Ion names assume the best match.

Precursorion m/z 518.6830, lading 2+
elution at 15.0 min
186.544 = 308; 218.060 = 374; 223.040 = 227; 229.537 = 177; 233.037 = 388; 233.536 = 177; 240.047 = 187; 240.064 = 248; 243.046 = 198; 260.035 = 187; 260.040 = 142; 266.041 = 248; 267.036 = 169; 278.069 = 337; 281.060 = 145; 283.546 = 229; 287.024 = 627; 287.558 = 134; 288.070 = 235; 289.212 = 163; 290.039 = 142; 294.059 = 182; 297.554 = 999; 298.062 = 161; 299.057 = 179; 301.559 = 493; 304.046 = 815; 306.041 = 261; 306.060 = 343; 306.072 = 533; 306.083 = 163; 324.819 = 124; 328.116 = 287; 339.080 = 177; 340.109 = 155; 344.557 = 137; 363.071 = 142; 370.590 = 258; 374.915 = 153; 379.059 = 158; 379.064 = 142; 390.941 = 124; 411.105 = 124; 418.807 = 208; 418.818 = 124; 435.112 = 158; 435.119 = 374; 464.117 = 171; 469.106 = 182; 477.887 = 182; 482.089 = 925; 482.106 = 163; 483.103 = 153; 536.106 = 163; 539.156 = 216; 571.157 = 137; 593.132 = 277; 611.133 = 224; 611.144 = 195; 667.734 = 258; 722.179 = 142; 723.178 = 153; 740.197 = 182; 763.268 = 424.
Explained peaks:
b3: 218.060
b6: 435.112
Ranking:
1. GGCCGGSGNNPN 60%
2. something unlisted 40%

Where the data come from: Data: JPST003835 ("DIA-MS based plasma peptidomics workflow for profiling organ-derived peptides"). The biological source of the sample is Mus musculus. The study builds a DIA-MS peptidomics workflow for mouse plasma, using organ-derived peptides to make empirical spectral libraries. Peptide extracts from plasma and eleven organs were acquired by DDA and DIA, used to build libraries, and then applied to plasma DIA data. Recorded for this sample: material: pancreas; extract: endogenous peptide extract. Undigested sample; no protease applied. Acquired on timsTOF HT.